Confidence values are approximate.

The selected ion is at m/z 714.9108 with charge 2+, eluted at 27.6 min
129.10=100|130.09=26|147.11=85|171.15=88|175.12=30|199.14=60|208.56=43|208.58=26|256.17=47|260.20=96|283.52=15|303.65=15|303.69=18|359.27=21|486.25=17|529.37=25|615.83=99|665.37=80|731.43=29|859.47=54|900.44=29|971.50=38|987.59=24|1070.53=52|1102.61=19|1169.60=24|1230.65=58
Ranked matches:
- VVGADKQSDVAVLK - 0.99
Mods: none; Molecular formula: C62H109N17O21; Calculated mass: 1427.7984 Da; Precursor error: +6.1 ppm; Bonds covered: 11 of 13; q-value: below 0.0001; Order not fixed by the main ion series: S8-D9, V10-A11
Fragment ions:
mz,ion
129.10,y1-H2O
130.09,y1-NH3
147.11,y1
171.15,a2
199.14,b2
256.17,b3
260.20,y2
359.27,y3
529.37,y5
615.83,y12 2+
665.37,y13 2+
731.43,y7
859.47,y8
900.44,b9
987.59,y9
1070.53,b11
1102.61,y10
1169.60,b12
1230.65,y12

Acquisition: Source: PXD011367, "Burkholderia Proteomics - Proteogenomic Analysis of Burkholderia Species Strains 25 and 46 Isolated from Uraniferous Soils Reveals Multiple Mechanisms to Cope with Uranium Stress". Sampled organism(s): Burkholderia sp. H5.7(2011). The sample: strain: SRS-46; genome: SAMN08567954; material: cells; treatment: uranyl nitrate; dose: 1000 µM uranium; time: 1 day; medium: 4 M medium with 0.04% yeast extract. Protein cleavage by trypsin. Recorded on Q Exactive.